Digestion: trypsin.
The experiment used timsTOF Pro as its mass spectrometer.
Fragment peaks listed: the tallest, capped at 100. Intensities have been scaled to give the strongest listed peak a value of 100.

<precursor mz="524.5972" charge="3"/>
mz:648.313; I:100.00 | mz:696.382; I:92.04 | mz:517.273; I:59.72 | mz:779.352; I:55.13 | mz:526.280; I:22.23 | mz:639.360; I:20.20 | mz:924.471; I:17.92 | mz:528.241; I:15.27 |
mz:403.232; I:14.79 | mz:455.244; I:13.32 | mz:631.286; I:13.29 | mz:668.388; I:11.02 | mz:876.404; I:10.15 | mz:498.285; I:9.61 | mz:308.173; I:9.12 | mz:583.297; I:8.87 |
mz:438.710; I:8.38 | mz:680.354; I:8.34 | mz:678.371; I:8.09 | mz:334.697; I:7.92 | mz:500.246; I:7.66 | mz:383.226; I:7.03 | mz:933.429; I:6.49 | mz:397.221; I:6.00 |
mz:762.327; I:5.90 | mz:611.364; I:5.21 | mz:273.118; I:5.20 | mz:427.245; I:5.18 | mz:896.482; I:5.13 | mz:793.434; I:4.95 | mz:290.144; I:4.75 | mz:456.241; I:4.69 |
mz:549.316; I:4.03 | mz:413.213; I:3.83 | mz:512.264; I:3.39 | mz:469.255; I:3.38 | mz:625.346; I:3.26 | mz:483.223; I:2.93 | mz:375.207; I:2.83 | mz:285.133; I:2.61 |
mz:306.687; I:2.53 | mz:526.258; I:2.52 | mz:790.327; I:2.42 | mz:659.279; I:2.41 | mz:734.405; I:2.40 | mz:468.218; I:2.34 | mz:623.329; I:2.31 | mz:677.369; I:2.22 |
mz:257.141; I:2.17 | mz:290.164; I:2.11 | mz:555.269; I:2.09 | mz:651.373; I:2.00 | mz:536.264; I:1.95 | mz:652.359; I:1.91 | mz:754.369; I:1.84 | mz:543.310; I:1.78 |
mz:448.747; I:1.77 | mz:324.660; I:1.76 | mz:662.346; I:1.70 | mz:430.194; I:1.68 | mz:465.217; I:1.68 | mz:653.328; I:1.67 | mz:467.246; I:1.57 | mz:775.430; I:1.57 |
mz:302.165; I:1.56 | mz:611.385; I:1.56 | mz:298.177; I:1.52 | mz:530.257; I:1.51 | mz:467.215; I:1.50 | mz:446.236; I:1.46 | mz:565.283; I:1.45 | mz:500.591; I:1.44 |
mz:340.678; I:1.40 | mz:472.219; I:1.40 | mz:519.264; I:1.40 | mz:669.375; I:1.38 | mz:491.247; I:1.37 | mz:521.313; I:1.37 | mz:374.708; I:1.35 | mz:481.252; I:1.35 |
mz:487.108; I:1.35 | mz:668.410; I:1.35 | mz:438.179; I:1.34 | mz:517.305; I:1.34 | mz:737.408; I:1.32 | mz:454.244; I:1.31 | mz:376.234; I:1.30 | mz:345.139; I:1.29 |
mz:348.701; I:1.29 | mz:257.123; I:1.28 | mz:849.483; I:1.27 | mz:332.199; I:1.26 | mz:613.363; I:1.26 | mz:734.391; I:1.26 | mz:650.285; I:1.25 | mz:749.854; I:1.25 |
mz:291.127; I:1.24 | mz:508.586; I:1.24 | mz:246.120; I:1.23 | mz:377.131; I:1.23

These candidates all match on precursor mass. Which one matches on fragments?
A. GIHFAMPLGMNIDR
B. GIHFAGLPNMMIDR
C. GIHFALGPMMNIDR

The answer is C. Matched b and y ion counts: 10 for A, 14 for B and 19 for C.

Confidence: 0.99
Peak annotations:
HF-CO internal: 257.141
y2-NH3: 273.118
HF internal: 285.133
y2: 290.144
b3-H2O: 290.164
b3: 308.173
y5^2+: 324.660
FAL internal: 332.199
b7^2+: 348.701
MMN internal: 377.131
b8^2+: 397.221
y3: 403.232
a4: 427.245
y7-NH3^2+: 430.194
y7^2+: 438.710
b4: 455.244
y8^2+: 467.215
IHFA internal: 469.255
a5: 498.285
y4-NH3: 500.246
y4: 517.273
b10-H2O^2+: 519.264
b5: 526.280
a6: 611.364
y5-NH3: 631.286
b6: 639.360
y5: 648.313
a7: 668.388
b7-H2O: 678.371
b7: 696.382
y6-NH3: 762.327
b8-H2O: 775.430
y6: 779.352
b8: 793.434
y7: 876.404
a9: 896.482
b9: 924.471
y8: 933.429